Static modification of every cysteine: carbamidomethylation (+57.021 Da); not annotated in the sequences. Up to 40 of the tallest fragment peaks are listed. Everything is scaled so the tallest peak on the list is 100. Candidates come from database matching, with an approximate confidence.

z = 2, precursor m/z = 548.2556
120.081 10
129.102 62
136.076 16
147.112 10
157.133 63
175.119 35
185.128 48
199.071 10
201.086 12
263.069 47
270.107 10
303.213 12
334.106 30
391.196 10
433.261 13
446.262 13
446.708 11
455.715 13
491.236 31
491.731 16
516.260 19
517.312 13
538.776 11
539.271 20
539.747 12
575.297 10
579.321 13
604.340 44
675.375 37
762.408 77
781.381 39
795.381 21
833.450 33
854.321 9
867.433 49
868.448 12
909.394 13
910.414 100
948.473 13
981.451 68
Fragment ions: y1 +R = 175.12; y5 = 517.31; y6 +S = 604.34; y7 +A = 675.38; y8 +S = 762.41; y9 +A = 833.45; y10 +D = 948.47; b2 +M(ox)D = 263.07; b3 +A = 334.11; b2-CH4SO = 199.07; b3-CH4SO = 270.11; precursor-CH4SO^2+ = 516.26; precursor-NH3^2+ = 539.75
Best hit: M(ox)DASASAATVR (confident)
Modified residues: oxidation on M1; Molecular formula: C42H74N14O18S; Theoretical neutral mass: 1094.5026 Da; Precursor error: -5.4 ppm; Cleavages seen: 7 of 10; Measured neutral mass: 1094.497 Da

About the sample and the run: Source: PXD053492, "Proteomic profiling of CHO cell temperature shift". organism=Cricetulus griseus. Experimental condition: strain: CHO-K1 (monoclonal antibody producing); material: cells; medium: SFM-II; treatment: 37 °C (no shift). For digestion, trypsin was used. MS instrument: Orbitrap Eclipse | fragmentation: HCD.